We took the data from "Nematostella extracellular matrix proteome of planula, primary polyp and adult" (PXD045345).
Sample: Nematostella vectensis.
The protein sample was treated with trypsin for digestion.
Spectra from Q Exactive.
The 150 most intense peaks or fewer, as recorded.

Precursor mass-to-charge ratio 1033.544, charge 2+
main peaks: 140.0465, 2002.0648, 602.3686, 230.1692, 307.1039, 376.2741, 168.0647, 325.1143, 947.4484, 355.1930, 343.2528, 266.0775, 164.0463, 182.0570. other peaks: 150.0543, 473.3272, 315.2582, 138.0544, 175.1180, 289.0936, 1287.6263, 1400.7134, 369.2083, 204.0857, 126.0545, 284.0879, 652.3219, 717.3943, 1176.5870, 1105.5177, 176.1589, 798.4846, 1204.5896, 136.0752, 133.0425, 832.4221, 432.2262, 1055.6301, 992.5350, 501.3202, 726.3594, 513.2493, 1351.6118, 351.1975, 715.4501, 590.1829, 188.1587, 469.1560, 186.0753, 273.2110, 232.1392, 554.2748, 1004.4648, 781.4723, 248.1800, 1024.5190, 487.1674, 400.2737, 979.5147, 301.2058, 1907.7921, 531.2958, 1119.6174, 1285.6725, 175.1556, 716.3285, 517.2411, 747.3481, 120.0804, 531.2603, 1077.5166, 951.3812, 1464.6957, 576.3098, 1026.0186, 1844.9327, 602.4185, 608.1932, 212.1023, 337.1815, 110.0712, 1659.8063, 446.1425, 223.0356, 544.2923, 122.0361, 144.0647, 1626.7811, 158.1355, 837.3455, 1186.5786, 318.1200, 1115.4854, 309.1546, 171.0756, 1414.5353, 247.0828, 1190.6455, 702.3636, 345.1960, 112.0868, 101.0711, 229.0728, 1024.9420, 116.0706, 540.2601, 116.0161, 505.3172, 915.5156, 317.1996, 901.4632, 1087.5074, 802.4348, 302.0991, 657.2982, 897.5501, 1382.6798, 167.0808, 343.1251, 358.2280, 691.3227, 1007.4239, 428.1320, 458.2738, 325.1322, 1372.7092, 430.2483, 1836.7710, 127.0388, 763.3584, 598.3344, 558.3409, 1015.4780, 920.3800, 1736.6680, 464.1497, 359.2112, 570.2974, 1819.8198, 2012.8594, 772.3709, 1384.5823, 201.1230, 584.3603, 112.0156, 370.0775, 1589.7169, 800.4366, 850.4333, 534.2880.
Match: (+229.16)-IGTTDDDGTVM(+15.99)IPEK(+229.16) (almost certain)
Formula: C82[13C]8H150N18[15N]2O32S
Calculated mass: 2065.0655 Da
Backbone bonds with an ion: 14 of 14
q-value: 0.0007
From protein: Carboxylic ester hydrolase (NEMVEDRAFT_v1g31599, A7RN07)
Protein positions: 302-316
Taxon: Nematostella vectensis
Precursor neutral mass: 2065.073 Da
Peptide ends: one end was not made by the enzyme
Peak identities: 230.1692 is cleaved tag, 315.2582 is a1, 343.2528 is b1, 376.2741 is y1, 400.2737 is b2, 473.3272 is a3, 501.3202 is b3, 505.3172 is y2, 584.3603 is b4-H2O, 602.3686 is b4, 715.4501 is y4, 717.3943 is b5, 798.4846 is y5-CH4SO, 832.4221 is b6, 897.5501 is y6-CH4SO, 947.4484 is b7, 1004.4648 is b8, 1024.5190 is parent-H2O++, 1055.6301 is y8-CH4SO, 1077.5166 is a9, 1087.5074 is b9-H2O, 1105.5177 is b9, 1119.6174 is y8, 1176.5870 is a10, 1186.5786 is b10-H2O, 1204.5896 is b10, 1285.6725 is y10-CH4SO, 1287.6263 is b11-CH4SO, 1351.6118 is b11, 1464.6957 is b12